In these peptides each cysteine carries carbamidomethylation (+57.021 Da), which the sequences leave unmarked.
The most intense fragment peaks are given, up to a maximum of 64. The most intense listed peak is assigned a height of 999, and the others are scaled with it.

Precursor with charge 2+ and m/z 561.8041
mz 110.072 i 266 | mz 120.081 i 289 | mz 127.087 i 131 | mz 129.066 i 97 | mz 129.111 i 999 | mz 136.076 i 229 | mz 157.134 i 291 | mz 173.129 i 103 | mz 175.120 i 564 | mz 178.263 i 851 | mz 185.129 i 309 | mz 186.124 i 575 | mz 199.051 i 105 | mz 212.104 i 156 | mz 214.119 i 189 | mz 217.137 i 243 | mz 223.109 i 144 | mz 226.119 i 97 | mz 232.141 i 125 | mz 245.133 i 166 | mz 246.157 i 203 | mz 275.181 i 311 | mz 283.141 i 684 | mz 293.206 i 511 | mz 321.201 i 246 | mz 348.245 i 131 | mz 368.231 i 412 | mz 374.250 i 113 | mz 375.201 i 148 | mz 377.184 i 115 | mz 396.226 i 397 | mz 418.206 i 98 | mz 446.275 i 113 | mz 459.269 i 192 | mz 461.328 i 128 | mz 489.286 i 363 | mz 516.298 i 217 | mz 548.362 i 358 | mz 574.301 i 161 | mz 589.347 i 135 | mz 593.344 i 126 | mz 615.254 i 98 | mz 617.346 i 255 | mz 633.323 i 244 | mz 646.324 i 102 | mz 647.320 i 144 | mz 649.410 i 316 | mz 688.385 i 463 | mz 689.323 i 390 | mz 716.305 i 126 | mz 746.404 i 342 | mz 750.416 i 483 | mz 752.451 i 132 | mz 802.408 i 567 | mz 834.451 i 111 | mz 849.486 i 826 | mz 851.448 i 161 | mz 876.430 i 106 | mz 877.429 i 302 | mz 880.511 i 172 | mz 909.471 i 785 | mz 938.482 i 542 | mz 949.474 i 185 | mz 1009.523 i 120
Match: LASYATPLMR
P(correct): 99%
Chemical formula: C50H83N13O14S
Calculated monoisotopic mass: 1121.5903 Da
Cleavages seen: 7 of 9
Protein match: Probable transcriptional regulator protein, IclR family (RHE_PE00432, Q2JZW6)
Location: 87-96
Precursor neutral mass: 1121.594 Da
Residues the ladder does not order: P7-M9
What each peak is:
175.120  y1+
516.298  y4+
617.346  y5+
688.385  y6+
851.448  y7+
938.482  y8+
1009.523  y9+
185.129  b2+
157.134  a2+
136.076  Y immonium

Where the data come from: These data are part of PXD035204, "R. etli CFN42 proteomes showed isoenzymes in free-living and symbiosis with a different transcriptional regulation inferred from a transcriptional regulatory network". In terms of species, the sample is from Rhizobium etli CFN 42. The enzyme used for digestion was trypsin. MS/MS on LTQ, fragmentation by HCD.